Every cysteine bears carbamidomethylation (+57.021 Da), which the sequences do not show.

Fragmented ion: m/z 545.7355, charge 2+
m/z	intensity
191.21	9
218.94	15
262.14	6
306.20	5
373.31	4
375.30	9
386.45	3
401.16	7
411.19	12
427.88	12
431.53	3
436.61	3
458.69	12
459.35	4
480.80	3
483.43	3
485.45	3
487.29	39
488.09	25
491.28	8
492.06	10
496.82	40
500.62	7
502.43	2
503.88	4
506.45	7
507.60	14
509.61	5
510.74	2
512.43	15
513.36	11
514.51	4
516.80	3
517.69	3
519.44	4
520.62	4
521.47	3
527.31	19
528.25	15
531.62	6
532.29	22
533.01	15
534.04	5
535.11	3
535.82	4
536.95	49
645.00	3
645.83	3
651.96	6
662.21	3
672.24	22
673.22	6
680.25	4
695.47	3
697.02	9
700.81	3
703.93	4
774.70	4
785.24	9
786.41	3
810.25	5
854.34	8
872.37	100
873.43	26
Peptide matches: {"SMSINFS(ph)PK": "99%"}
Modifications: phosphorylation on S7 | Cleavages seen: 5 of 8 | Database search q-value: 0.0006 | Residues the ladder does not order: S1-M2, S7-K9
Fragment matches:
872.37,y7
536.95,precursor-H2O++
496.82,precursor-H3PO4++
873.43,y7 13C
672.24,y5
218.94,b2
533.01,b5
427.88,y7-H2O++
411.19,y3
785.24,y6
191.21,a2
854.34,y7-H2O
401.16,b4-H2O
673.22,y5 13C
306.20,b3
534.04,b5 13C
680.25,b6
662.21,b6-H2O
786.41,y6 13C

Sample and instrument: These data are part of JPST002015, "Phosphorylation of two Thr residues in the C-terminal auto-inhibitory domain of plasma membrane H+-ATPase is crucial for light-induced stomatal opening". Material from Arabidopsis thaliana was analysed. Guard cell protoplasts stopped with TCA; urea lysis, reduction/alkylation, Lys-C/trypsin digestion, phosphopeptide enrichment by HAMMOC (lactic acid-modified titania); nanoLC-MS/MS on C18, LTQ-Orbitrap, DDA top-10. Experimental condition: material: guard cell protoplasts; extract: phosphopeptides (HAMMOC enrichment). Enzymatic digestion was performed using trypsin. Acquired on LTQ Orbitrap. Fragment tolerance: 0.5 m/z.